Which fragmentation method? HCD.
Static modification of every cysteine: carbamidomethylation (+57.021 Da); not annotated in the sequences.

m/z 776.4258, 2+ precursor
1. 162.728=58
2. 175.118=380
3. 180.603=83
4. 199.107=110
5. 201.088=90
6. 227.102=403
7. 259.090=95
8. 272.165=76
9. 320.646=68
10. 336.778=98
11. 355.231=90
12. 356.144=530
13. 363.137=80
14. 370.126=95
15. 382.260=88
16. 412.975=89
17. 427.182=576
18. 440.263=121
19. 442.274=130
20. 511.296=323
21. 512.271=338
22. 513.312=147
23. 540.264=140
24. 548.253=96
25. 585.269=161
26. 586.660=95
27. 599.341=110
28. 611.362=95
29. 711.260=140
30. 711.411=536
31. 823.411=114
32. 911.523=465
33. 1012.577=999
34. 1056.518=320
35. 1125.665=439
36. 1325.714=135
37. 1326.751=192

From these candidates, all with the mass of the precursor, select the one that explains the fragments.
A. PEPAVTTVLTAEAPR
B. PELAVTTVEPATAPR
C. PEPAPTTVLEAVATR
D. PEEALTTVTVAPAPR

Option D: PEEALTTVTVAPAPR. Tally of matched b and y ions: 2 for A, 2 for B, 2 for C and 11 for D.

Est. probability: 0.99
Annotated peaks:
y1	175.118
a2	199.107
internal EA	201.088
b2	227.102
internal EE	259.090
b3	356.144
b4	427.182
y4	440.263
y5	511.296
a5	512.271
b5	540.264
y7	711.411
b8-H2O	823.411
y9	911.523
y10	1012.577
y11	1125.665